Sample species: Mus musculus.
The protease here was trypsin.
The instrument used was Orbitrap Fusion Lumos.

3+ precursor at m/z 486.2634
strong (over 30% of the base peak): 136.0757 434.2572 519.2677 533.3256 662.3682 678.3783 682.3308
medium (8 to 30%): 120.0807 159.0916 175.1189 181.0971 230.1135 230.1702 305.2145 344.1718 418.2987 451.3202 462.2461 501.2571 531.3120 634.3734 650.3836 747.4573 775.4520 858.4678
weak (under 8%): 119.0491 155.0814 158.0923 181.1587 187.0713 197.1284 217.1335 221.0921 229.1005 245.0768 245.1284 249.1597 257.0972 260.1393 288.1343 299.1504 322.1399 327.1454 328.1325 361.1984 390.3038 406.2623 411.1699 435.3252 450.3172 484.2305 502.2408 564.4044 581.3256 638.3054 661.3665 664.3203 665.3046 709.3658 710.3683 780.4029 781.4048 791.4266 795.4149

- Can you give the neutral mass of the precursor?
  1455.768 Da. Working: subtract the proton mass 1.00728 from the m/z, then multiply by 3.

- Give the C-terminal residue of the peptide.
  Arginine, i.e. R.

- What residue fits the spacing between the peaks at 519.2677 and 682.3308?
  The distance between the peaks is 163.0631, which fits the residue mass of tyrosine (Y), 163.0633.

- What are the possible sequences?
  (+304.21)-LDELYGTWR
Probability correct: 0.99

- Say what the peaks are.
  662.37 = b3 | 519.27 = y4 | 682.33 = y5 | 136.08 = imm. Y | 533.33 = b2 | 634.37 = a3 | 775.45 = b4 | 418.30 = b1 | 175.12 = y1 | 159.09 = imm. W | 305.21 = cleaved tag | 344.17 = y2-NH3 | 501.26 = y4-H2O | 747.46 = a4 | 462.25 = y3 | 361.20 = y2 | 390.30 = a1 | 795.41 = y6 | 664.32 = y5-H2O | 665.30 = y5-NH3 | 502.24 = y4-NH3 | 158.09 = y1-NH3 | 260.14 = y4(2+) | 288.13 = internal TW | 221.09 = internal YG | 245.08 = internal DE | 322.14 = internal YGT

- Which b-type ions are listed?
  b1, b2, b3 and b4.

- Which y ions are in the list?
  y1, y2, y3, y4, y5 and y6.

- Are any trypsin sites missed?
  No missed sites.